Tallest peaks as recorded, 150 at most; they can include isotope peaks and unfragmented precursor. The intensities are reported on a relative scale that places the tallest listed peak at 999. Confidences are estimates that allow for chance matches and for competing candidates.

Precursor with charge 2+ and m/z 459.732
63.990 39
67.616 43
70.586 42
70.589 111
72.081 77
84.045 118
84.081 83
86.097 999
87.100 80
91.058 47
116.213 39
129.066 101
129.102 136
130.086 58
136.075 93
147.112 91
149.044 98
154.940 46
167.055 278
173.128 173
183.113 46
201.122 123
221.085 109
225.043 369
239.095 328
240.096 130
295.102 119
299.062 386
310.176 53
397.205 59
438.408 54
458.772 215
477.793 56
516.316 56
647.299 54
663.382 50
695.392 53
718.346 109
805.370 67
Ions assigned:
86.097 imm. L/I
173.128 a2
129.102 y1-H2O
201.122 b2
136.075 imm. Y
147.112 y1
84.081 imm. K-NH3
87.100 imm. L/I M+1
805.370 y7
397.205 y3
130.086 y1-NH3
647.299 y5
310.176 y2
183.113 b2-H2O
Match: LSASYSYK
How sure: 0.99
Calculated monoisotopic mass: 917.4494 Da
Cleavages seen: 6 of 7
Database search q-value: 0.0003
Species: Flavobacterium johnsoniae

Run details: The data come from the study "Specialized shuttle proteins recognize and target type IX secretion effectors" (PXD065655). Derived from Flavobacterium johnsoniae. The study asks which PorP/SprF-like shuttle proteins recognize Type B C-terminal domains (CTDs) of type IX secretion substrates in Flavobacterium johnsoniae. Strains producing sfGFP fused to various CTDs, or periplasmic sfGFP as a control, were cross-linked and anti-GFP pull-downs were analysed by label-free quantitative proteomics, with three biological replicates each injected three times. The sample: strain: CJ1827 (streptomycin-resistant derivative of ATCC 17061); material: cell lysate; medium: Casitone Yeast Extract (CYE); extract: anti-GFP co-immunoprecipitation after DSSO cross-linking. The protein sample was treated with trypsin for digestion. Mass spectrometer: Q Exactive Plus. The software merged each recognised isotope cluster into one peak at charge 1.